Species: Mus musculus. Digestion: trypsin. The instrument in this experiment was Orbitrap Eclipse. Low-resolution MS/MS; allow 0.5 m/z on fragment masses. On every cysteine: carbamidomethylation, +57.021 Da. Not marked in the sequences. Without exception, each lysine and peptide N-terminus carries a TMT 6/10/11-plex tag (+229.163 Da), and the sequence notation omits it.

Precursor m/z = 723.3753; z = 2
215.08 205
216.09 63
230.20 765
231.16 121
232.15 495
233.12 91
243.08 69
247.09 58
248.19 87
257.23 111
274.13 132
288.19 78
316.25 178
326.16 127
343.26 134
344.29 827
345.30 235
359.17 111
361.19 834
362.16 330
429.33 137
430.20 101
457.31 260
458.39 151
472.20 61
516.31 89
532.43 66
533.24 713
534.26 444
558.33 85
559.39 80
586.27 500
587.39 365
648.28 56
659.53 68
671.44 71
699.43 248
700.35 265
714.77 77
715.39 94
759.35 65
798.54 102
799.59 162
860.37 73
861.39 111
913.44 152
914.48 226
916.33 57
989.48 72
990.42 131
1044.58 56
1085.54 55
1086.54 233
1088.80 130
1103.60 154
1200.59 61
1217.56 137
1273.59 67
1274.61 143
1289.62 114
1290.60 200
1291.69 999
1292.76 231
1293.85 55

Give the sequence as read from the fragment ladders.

Given a precursor m/z of 723.3753 and a charge of 2+, the neutral mass equals 1444.736 Da.

y series from the C-terminal end, starting value H2O + H+ (19.018):
y2 232.15: +213.13 = maybe G + R, or N + V; order not shown
y3 361.19: +129.04 = E
y5 533.24: +172.05 = maybe A + T, or D + G; order not shown
y6 648.28: +115.04 = D
y8 860.37: +212.09 = maybe D + P, or L/I + V; order not shown
y9 989.48: +129.11 = E
Difference between MH+ and the last y ion: 456.26 = maybe A + R, or L/I + N, or Q + V, after taking off the terminal +229.16; order not shown

Start at 1.007 (a proton) and follow the b series from the N-terminus:
b1 344.29: +343.28 = N with the terminal +229.16
b2 457.31: +113.02 = L/I
b3 586.27: +128.96 = E
b4 699.43: +113.16 = L/I
b5 798.54: +99.11 = V
b6 913.44: +114.90 = D

Reading, N- to C-terminus: NLELVD{172.05}E{213.13} (unresolved stretches are given as masses). Read L as L or I.

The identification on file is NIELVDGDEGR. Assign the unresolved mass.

The gap of 172.05 is GD, calculated 172.048.
The gap of 213.13 is GR, calculated 213.123.
Whole peptide: calculated 1444.736 Da, measured 1444.736.

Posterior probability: 0.99
Labelled peaks: 361.19 is y3 | 344.29 is b1 | 533.24 is y5 | 586.27 is b3 | 232.15 is y2 | 457.31 is b2 | 699.43 is b4 | 215.08 is y2-NH3 | 316.25 is a1 | 913.44 is b6 | 429.33 is a2 | 343.26 is y3-H2O | 798.54 is b5 | 516.31 is y5-NH3 | 558.33 is a3 | 860.37 is y8 | 989.48 is y9 | 671.44 is a4 | 648.28 is y6